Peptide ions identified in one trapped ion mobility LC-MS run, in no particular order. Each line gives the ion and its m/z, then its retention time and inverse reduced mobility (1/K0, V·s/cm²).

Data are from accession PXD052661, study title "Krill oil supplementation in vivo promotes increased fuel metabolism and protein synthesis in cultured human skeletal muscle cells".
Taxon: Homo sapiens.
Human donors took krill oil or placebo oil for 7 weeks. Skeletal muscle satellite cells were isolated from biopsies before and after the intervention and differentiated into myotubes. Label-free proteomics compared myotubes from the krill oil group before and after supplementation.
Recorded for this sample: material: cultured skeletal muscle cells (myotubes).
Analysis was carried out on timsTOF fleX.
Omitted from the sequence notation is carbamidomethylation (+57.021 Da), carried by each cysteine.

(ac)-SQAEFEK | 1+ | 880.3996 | 13.6 min | 1.232
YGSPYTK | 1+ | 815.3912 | 8.3 min | 1.163
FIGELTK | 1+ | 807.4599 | 18.8 min | 1.189
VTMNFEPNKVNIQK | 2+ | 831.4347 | 22.8 min | 0.997
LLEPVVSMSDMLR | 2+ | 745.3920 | 46.1 min | 0.913
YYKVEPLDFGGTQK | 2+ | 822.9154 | 25.4 min | 0.969
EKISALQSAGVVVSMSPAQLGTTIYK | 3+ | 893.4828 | 42.4 min | 0.919
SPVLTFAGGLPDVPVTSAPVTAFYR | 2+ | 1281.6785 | 55.5 min | 1.212
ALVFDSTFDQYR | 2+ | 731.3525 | 34.8 min | 0.917
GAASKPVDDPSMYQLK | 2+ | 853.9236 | 18.6 min | 0.958
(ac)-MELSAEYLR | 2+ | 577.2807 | 41.1 min | 0.857
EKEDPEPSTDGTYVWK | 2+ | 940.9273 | 19.5 min | 0.987
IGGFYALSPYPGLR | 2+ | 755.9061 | 40.0 min | 0.931
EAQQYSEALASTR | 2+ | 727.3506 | 16.0 min | 0.897
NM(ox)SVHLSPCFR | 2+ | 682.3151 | 17.4 min | 0.890
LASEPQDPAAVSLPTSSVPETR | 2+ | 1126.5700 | 29.8 min | 1.100
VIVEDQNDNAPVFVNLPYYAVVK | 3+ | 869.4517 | 50.4 min | 0.900
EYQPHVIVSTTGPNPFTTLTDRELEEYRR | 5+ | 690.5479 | 36.9 min | 0.891
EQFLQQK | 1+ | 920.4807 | 32.0 min | 1.264
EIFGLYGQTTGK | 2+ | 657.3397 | 28.3 min | 0.873
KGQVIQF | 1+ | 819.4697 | 20.3 min | 1.187
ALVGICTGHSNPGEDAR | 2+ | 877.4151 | 16.1 min | 1.025
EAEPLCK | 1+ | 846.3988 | 17.8 min | 1.220
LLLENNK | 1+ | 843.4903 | 16.4 min | 1.223
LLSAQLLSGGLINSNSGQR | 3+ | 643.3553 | 40.1 min | 0.867
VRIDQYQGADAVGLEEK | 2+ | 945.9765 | 22.7 min | 1.016
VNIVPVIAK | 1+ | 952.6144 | 27.8 min | 1.274
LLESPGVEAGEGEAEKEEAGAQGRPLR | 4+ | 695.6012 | 21.3 min | 0.890
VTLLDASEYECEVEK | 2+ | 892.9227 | 32.3 min | 0.997
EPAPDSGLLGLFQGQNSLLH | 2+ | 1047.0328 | 55.1 min | 1.093
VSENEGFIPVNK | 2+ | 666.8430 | 22.1 min | 0.865
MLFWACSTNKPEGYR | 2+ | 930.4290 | 27.5 min | 1.040
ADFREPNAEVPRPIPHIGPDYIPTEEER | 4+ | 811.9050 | 30.9 min | 0.925
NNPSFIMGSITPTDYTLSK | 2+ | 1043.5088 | 41.3 min | 1.062
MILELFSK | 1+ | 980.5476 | 39.7 min | 1.271
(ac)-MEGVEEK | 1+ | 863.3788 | 16.0 min | 1.183
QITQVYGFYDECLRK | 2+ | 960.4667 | 27.9 min | 1.049
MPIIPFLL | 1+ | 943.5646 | 65.1 min | 1.268
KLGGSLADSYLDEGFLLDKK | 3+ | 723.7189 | 35.6 min | 0.897
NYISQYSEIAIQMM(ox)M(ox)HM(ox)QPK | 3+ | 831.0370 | 36.2 min | 0.965
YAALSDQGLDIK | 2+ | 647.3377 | 26.1 min | 0.875
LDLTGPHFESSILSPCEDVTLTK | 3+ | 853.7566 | 42.3 min | 0.883
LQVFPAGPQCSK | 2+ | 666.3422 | 23.5 min | 0.864
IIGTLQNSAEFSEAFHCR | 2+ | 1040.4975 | 30.7 min | 1.122
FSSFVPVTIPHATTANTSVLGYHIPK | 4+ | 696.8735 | 40.3 min | 0.909
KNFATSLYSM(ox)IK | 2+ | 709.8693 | 24.4 min | 0.921
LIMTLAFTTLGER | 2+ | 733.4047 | 47.8 min | 0.928
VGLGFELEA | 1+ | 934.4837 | 43.2 min | 1.264
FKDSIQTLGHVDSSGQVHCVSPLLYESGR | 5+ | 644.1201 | 29.0 min | 0.875
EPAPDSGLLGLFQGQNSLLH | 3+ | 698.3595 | 55.1 min | 0.890
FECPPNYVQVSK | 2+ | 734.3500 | 22.1 min | 0.922
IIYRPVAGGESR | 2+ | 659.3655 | 12.0 min | 0.874
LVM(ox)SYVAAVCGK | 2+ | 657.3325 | 22.1 min | 0.921
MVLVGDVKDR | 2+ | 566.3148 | 17.1 min | 0.858
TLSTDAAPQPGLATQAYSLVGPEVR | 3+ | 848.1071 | 39.9 min | 0.958
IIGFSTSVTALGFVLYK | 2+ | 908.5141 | 56.4 min | 1.023